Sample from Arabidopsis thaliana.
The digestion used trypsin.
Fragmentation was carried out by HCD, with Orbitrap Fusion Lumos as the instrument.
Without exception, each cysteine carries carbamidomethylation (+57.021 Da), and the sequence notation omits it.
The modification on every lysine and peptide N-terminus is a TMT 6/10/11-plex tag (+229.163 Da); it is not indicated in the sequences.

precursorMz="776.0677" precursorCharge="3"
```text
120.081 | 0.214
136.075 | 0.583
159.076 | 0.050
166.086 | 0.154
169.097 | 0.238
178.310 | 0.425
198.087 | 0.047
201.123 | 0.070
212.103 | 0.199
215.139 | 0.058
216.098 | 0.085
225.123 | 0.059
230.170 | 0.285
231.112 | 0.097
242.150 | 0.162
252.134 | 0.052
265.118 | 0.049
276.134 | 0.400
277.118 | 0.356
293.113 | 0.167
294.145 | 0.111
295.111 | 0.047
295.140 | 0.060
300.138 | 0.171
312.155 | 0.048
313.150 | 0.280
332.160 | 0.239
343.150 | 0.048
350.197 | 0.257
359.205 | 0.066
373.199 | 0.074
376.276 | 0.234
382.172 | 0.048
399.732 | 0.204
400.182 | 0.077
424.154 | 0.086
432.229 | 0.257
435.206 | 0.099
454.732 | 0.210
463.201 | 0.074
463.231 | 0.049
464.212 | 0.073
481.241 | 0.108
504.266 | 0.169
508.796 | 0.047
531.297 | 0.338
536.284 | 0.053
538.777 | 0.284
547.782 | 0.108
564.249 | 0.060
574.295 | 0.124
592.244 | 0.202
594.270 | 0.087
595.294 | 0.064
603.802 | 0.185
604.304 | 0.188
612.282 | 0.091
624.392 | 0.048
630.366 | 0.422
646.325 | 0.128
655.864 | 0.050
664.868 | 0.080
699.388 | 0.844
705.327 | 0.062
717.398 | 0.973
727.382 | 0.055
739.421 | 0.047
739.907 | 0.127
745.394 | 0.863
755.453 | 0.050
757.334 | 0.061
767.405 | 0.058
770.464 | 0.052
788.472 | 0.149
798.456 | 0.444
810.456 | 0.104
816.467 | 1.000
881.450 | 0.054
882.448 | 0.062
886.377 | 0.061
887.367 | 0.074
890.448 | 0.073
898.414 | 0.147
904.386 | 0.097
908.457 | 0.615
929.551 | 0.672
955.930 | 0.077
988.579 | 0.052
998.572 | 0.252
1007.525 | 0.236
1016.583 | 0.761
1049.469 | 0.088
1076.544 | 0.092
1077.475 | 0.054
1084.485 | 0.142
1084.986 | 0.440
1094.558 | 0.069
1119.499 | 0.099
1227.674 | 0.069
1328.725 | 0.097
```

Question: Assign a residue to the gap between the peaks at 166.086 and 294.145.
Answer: The gap comes to 128.059. The residue that fits is glutamine (Q), residue mass 128.059.

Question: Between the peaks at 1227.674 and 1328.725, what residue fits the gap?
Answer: That is a gap of 101.051, so it matches threonine (T) (residue mass 101.048).

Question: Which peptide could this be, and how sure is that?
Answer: SDVVSVLSPNTPAMYELQF
ID confidence: 99%

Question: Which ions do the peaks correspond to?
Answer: 120.081 is F immonium, 136.075 is Y immonium, 166.086 is y(1), 169.097 is int(PA), 198.087 is int(NT-18), 201.123 is int(LS), 212.103 is int(PN), 216.098 is int(NT), 230.170 is cleaved tag, 242.150 is int(LQ), 265.118 is int(YE-28), 276.134 is y(2)-18, 277.118 is y(2)-17, 293.113 is int(YE), 294.145 is y(2), 295.111 is int(MY), 295.140 is int(PNT-18), 300.138 is int(PAM), 313.150 is int(PNT), 400.182 is int(SPNT), 424.154 is int(MYE), 432.229 is b(2), 463.201 is int(PAMY), 481.241 is int(PNTPA), 531.297 is b(3), 592.244 is int(PAMYE), 612.282 is int(PNTPAM), 630.366 is b(4), 699.388 is b(5)-18, 705.327 is int(PAMYEL), 717.398 is b(5), 788.472 is a(6), 798.456 is b(6)-18, 816.467 is b(6), 929.551 is b(7), 998.572 is b(8)-18, 1016.583 is b(8), 1227.674 is b(10), 1328.725 is b(11)